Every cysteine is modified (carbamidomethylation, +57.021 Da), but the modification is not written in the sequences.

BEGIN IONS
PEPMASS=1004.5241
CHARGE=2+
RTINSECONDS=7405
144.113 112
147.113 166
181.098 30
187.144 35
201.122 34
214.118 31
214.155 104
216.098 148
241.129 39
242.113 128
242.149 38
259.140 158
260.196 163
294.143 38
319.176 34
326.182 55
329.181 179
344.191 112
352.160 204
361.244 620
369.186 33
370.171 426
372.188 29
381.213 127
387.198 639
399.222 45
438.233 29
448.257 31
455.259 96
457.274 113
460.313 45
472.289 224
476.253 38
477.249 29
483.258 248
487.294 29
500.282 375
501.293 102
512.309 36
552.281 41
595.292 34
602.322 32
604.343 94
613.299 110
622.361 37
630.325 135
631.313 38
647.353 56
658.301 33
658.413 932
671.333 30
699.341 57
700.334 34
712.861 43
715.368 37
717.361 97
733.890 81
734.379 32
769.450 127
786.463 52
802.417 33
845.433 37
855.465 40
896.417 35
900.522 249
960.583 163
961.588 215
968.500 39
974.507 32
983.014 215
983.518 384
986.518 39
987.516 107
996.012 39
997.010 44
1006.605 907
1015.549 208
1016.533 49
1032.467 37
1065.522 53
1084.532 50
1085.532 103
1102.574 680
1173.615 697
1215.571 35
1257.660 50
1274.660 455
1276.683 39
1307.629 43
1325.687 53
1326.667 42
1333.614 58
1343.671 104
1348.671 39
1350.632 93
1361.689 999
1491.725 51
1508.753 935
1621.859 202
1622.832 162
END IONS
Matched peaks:
1361.689,y13
1508.753,y14
658.413,y6
1173.615,y11
1102.574,y10
387.198,b3
361.244,y3
1274.660,y12
370.171,b3-NH3
500.282,b4
900.522,y8
483.258,b4-NH3
472.289,a4
1015.549,y9
1621.859,y15
329.181,internal SQI
147.113,y1
260.196,y2
259.140,b2
216.098,internal SQ
630.325,b5-NH3
242.113,b2-NH3
769.450,y7-NH3
144.113,a1
1343.671,y13-H2O
214.155,internal QI-CO
717.361,b6-NH3
1350.632,b12
1333.614,b12-NH3
647.353,b5
786.463,y7
1491.725,y14-NH3
399.222,internal PTVT
460.313,y4
996.012,parent-NH3^2+
241.129,b2-H2O
242.149,internal QI
476.253,internal SQIF
512.309,internal PTVTI
201.122,internal TV
369.186,b3-H2O
802.417,y15-H2O^2+
734.379,b6
Assignment: [+43.0058]-KSQIFSTASDNQPTVTIK
Posterior probability: 0.80
Other candidates: K[+43.0058]SQIFSTASDNQPTVTIK [0.20]
The site of the modification is ambiguous.
Species: Homo sapiens
Measured neutral mass: 2007.034 Da

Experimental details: Source species: Homo sapiens. Digestion: trypsin. The method of fragmentation was HCD.